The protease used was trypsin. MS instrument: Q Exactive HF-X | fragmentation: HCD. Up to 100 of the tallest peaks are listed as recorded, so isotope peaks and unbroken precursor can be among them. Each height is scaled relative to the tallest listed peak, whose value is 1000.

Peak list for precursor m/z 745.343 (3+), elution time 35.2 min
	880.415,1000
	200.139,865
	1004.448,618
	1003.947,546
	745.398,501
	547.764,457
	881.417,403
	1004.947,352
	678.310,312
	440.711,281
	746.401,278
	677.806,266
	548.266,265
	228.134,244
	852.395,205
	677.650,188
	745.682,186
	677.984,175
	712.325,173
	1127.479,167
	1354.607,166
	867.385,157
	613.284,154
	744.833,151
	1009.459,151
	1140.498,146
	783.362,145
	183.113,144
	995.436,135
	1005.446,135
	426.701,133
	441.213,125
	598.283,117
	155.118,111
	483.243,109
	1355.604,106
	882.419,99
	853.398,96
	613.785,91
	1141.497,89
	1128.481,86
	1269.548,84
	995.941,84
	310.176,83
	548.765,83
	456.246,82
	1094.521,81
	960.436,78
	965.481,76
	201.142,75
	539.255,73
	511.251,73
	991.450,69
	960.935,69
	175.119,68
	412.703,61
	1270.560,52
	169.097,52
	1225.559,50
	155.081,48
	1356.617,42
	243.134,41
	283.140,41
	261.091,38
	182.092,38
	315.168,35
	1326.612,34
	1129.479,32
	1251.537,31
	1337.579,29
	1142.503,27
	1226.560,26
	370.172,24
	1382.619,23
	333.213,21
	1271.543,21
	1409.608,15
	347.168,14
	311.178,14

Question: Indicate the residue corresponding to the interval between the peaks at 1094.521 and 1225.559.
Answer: gap=131.038; residue=methionine (M); residue mass=131.040

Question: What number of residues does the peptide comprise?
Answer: Peptide length = 19 residues.

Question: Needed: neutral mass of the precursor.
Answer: Evaluating 3 × (m/z − 1.00728) gives 2233.007 Da.

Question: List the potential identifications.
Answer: NLSEDRHLEMEPANSSNYK (99%)

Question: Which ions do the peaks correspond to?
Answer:
310.176 → y2
511.251 → y4
598.283 → y5
712.325 → y6
783.362 → y7
880.415 → y8
440.711 → y8²⁺
1009.459 → y9
1140.498 → y10
1269.548 → y11
1382.619 → y12
960.436 → y16²⁺
1003.947 → y17²⁺
228.134 → b2
315.168 → b3
852.395 → b7
426.701 → b7²⁺
965.481 → b8
483.243 → b8²⁺
1094.521 → b9
547.764 → b9²⁺
1225.559 → b10
613.284 → b10²⁺
1354.607 → b11
677.806 → b11²⁺
991.450 → y9-H2O
1251.537 → y11-H2O
995.436 → y17-NH3²⁺
539.255 → b9-NH3²⁺
1337.579 → b11-NH3
200.139 → a2
1326.612 → a11
169.097 → int(PA)
243.134 → int(LE)
261.091 → int(EM)
283.140 → int(PAN)
370.172 → int(PANS)
201.142 → a2 iso1
311.178 → y2 iso1
441.213 → y8²⁺ iso1
548.266 → b9²⁺ iso1
548.765 → b9²⁺ iso2
613.785 → b10²⁺ iso1
678.310 → b11²⁺ iso1
853.398 → b7 iso1
881.417 → y8 iso1
882.419 → y8 iso2
960.935 → y16²⁺ iso1
995.941 → y17-NH3²⁺ iso1
1004.448 → y17²⁺ iso1
1004.947 → y17²⁺ iso2
1005.446 → y17²⁺ iso3
1141.497 → y10 iso1
1142.503 → y10 iso2
1226.560 → b10 iso1
1270.560 → y11 iso1
1355.604 → b11 iso1
1356.617 → b11 iso2

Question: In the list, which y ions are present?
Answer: y2, y4, y5, y6, y7, y8, y9, y10, y11, y12, y16 and y17.

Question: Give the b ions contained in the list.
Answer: b2, b3, b7, b8, b9, b10 and b11.